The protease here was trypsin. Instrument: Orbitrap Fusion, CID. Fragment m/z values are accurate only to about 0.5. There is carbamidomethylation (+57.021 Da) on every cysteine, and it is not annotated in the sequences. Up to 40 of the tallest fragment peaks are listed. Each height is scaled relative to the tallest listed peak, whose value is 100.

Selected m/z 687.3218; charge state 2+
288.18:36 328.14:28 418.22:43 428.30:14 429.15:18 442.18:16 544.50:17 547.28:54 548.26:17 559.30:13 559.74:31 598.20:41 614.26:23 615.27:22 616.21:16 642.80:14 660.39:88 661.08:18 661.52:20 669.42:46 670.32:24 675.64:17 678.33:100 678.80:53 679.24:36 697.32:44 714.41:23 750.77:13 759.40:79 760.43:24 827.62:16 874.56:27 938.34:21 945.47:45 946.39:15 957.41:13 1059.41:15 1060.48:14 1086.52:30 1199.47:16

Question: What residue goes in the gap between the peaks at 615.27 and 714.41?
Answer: It works out to 99.14, which fits valine (V) (residue mass 99.07).

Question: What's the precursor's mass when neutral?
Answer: With 1.00728 as the proton mass, (m/z − 1.00728) × 2 = 1372.629 Da.

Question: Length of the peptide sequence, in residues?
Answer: Peptide length = 12 residues.

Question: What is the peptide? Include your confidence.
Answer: {"GDAANWVLENER": "99%"}

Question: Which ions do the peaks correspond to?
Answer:
ion	m/z
precursor-18(2+)	678.33
y5	660.39
y6	759.40
y4	547.28
y7	945.47
b7-17	697.32
y3	418.22
b6-17	598.20
y6+i	760.43
b7	714.41
b6	615.27
b5	429.15
y4+i	548.26
b11	1199.47
y7+i	946.39
y8	1059.41

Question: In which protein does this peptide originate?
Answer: Protein kinase domain-containing protein (AB1Y20_004484, A0AB34IY78), residues 26 to 37.

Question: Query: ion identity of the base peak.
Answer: m/z 678.33 is due to precursor-18(2+), that is, the whole peptide after loss of water.